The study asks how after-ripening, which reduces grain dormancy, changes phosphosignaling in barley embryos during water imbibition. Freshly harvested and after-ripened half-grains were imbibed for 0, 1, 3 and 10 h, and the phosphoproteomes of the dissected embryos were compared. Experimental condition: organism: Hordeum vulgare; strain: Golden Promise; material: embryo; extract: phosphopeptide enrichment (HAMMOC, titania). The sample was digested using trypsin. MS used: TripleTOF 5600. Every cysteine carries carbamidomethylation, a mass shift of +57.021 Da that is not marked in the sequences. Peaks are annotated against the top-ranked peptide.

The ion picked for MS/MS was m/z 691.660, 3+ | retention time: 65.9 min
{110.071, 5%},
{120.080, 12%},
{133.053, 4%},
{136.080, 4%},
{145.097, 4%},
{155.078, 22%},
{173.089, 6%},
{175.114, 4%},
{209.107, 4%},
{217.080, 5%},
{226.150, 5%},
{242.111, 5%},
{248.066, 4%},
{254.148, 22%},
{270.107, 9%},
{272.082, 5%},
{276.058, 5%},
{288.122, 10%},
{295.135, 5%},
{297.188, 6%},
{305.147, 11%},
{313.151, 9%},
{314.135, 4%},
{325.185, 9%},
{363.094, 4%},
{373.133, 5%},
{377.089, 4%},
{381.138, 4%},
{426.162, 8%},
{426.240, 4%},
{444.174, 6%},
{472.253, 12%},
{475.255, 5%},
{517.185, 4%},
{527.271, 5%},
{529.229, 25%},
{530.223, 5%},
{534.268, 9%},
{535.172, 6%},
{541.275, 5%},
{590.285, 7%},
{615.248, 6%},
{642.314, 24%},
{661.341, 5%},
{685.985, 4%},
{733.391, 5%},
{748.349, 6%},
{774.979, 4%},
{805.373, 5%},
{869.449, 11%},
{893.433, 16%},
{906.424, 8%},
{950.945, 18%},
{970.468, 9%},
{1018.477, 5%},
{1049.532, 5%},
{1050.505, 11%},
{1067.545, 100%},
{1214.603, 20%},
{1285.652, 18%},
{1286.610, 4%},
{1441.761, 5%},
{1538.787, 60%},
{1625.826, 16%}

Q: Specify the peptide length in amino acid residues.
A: It contains 19 residues.

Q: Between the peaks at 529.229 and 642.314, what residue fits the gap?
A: The step is 113.085; leucine or isoleucine (L/I) has residue mass 113.084 and matches it.

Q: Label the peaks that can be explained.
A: 110.071 immonium H | 120.080 immonium F | 145.097 a2+ | 173.089 b2+ | 217.080 int(TD) | 254.148 int(PGV) | 270.107 b3-H2O+ | 288.122 b3+ | 313.151 y5-NH3++ | 325.185 int(PGVA) | 472.253 int(PGVAF) | 529.229 y4+ | 534.268 y9++ | 535.172 b5+ | 642.314 y5+ | 685.985 precursor-NH3+++ | 869.449 y7+ | 893.433 y16++ | 950.945 y17++ | 1049.532 y9-H2O+ | 1050.505 y9-NH3+ | 1067.545 y9+ | 1214.603 y10+ | 1285.652 y11+ | 1441.761 y13+ | 1538.787 y14+ | 1625.826 y15+

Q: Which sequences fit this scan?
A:
  ATDCSPGVAFPTNLLGHCR: 99%

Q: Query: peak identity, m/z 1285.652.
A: At m/z 1285.652 the ion is y11+, which denotes the last 11 residues (AFPTNLLGHCR), charge 1+.

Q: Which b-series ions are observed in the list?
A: b2, b3 and b5.

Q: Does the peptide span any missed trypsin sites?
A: Count: 0.